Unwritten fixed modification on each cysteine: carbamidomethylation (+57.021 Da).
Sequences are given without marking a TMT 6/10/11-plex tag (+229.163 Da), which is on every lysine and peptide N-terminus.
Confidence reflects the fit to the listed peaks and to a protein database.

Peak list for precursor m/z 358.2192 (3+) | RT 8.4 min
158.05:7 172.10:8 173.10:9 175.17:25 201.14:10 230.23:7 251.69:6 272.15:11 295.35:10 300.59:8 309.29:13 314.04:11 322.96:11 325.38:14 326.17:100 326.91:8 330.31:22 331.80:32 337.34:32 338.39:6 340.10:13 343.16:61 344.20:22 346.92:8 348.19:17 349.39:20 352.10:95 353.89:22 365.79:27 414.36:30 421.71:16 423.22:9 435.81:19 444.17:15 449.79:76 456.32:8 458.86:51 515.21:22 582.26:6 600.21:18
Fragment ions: b7(2+) 449.79, y3 343.16, b6(2+) 414.36, b5(2+) 365.79, y1 175.17, b4(2+) 309.29, y5(2+) 272.15, y4 456.32, y3(2+) 172.10, y1-NH3 158.05
Proposed peptides:
1. RGSSLPAR (99%)
Chemical formula: C42[13C]4H82N15[15N]O13; Calculated monoisotopic mass: 1071.6352 Da; Mass error: +0.5 ppm; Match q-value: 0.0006; Order taken from the database: R1-S3

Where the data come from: The sample was taken from Mus musculus. Peptides were produced with trypsin as the protease. Fragmented using CID. Low-resolution MS/MS; allow 0.5 m/z on fragment masses.